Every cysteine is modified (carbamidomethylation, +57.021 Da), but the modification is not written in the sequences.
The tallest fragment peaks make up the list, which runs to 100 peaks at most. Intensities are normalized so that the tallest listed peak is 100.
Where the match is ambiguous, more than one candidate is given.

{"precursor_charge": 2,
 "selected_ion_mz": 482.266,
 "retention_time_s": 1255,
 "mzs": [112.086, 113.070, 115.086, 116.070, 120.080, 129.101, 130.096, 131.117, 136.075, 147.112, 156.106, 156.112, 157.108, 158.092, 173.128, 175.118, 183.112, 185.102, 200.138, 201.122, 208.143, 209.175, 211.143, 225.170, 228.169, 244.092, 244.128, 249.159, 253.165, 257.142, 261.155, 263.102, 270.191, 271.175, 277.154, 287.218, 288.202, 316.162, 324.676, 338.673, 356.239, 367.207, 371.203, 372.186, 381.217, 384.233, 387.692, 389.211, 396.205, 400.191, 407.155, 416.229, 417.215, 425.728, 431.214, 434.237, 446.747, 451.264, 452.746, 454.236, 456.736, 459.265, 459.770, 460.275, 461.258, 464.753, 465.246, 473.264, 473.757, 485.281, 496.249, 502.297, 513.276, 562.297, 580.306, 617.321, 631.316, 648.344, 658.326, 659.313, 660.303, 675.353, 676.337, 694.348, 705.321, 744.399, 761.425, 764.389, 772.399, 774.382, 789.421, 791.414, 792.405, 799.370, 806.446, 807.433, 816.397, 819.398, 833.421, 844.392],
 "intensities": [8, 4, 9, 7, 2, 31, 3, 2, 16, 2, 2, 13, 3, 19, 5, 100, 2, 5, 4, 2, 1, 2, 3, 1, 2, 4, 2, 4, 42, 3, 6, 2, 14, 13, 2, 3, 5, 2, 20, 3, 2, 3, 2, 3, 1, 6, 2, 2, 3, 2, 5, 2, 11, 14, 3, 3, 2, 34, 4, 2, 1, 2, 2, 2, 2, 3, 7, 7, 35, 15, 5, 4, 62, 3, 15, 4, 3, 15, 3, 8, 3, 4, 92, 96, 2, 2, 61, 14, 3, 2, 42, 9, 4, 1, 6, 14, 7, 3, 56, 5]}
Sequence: IRNEYIR
P(correct): 90%
Modified residues: none
Formula: C42H70N14O12
Intensity explained: 76%
Protein match: Replication restart protein PriA (priA, A5FE79)
Order not shown by the fragments: none
Assignments:
Imm-R-17: 112.086
Imm-Y: 136.075
y1-18: 157.108
y1-17: 158.092
y1: 175.118
internal NE: 244.092
internal YI-28: 249.159
b2-17: 253.165
b4^2: 257.142
b2: 270.191
y2-17: 271.175
internal YI: 277.154
y2: 288.202
b5^2: 338.673
a3: 356.239
b3-17: 367.207
b3: 384.233
internal RNE: 400.191
internal NEY: 407.155
y6-17^2: 417.215
y6^2: 425.728
y3-17: 434.237
y3: 451.264
precursor-18^2: 473.264
precursor-17^2: 473.757
a4: 485.281
b4-17: 496.249
b4: 513.276
y4-18: 562.297
y4: 580.306
a5: 648.344
b5-18: 658.326
b5-17: 659.313
b5: 676.337
y5: 694.348
a6: 761.425
b6-17: 772.399
b6: 789.421
y6-17: 833.421

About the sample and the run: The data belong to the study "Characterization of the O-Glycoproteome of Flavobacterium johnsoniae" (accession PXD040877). The sample was prepared from Flavobacterium johnsoniae UW101. The sample: strain: UW101; material: soluble fraction; extract: SDS-PAGE gel bands, trypsin digest. The sample was digested using trypsin. Recorded on Orbitrap Fusion Lumos.